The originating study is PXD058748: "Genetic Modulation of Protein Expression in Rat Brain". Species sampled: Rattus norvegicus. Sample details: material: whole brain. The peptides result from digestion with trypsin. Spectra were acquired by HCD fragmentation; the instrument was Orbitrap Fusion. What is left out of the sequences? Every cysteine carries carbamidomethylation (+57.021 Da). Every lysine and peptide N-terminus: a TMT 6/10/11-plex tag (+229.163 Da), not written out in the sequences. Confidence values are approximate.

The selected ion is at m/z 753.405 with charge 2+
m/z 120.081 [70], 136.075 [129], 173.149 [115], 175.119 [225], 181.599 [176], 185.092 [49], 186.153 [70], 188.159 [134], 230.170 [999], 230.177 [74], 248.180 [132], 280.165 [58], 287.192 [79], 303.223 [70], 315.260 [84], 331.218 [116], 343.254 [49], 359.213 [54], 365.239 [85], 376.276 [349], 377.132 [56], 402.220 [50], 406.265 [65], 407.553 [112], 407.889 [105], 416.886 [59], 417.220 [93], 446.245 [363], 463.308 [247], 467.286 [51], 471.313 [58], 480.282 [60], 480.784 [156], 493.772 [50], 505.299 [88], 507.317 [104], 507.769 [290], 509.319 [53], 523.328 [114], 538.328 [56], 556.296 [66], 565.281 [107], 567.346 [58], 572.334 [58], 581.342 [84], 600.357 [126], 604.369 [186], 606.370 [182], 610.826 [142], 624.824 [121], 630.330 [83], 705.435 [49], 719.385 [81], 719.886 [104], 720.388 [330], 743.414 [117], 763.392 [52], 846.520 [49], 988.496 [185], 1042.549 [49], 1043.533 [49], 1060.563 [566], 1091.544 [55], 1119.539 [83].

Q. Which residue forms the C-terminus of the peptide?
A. R, arginine.

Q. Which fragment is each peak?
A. 175.119 y1 +R; 763.392 y7; 1060.563 y10 +PSI; 331.218 b1 +T; 446.245 b2 +D; 630.330 b4 +PS; 743.414 b5 +I; 988.496 b8 +MGG; 1119.539 b9 +M; 1042.549 y10-H2O; 1043.533 y10-NH3; 303.223 a1; 1091.544 a9; 377.132 int MGGM; 230.170 tag ion

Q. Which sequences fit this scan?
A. {"TDPSIMGGMIVR": "99%"}

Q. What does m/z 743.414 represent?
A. Assignment for m/z 743.414: b5, i.e. the first 5 residues (TDPSI), charge 1+.